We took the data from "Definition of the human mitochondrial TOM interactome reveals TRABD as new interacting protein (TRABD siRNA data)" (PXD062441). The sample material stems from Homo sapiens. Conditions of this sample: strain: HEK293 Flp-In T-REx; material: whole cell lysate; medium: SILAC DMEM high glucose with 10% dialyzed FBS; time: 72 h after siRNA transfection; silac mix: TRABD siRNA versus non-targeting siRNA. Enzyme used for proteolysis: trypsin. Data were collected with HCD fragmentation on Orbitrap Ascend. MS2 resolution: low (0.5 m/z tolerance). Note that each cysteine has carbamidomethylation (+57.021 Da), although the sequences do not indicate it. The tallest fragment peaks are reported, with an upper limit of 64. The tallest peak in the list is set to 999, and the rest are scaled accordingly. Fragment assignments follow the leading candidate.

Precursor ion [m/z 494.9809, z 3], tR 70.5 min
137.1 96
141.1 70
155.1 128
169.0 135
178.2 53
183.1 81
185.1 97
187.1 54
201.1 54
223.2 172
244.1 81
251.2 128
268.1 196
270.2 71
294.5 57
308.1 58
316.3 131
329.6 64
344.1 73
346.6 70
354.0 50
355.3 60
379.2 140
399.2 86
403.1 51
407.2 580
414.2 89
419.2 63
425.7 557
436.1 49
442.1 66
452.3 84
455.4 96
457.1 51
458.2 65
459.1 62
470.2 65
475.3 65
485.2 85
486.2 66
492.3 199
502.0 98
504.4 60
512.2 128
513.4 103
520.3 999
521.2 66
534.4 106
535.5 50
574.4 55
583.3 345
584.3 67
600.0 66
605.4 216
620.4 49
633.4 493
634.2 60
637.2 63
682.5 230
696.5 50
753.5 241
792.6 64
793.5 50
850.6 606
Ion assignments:
| m/z | ion |
|---|---|
| 520.3 | b5 |
| 850.6 | y8 |
| 407.2 | b4 |
| 425.7 | y8++ |
| 633.4 | b6 |
| 583.3 | y5 |
| 753.5 | y7 |
| 682.5 | y6 |
| 605.4 | a6 |
| 492.3 | a5 |
| 268.1 | y2 |
| 223.2 | a2 |
| 379.2 | a4 |
| 155.1 | y1 |
| 251.2 | b2 or y2-NH3 |
| 137.1 | y1-H2O |
| 452.3 | y4 |
| 584.3 | y5 isotope |
| 521.2 | b5 isotope |
| 634.2 | b6 isotope |
| 308.1 | b3 |
Match: HLGVILPAVMLALK[Label:13C(6)15N(2)] [99%]
Share of listed intensity explained: 65% | Backbone bonds with an ion: 10 of 13 | From protein: Stalled ribosome sensor GCN1 (GCN1, Q92616) | Location: 2108-2121 | Taxon: Homo sapiens | Stretches of unproven order: H1-G3, L11-A12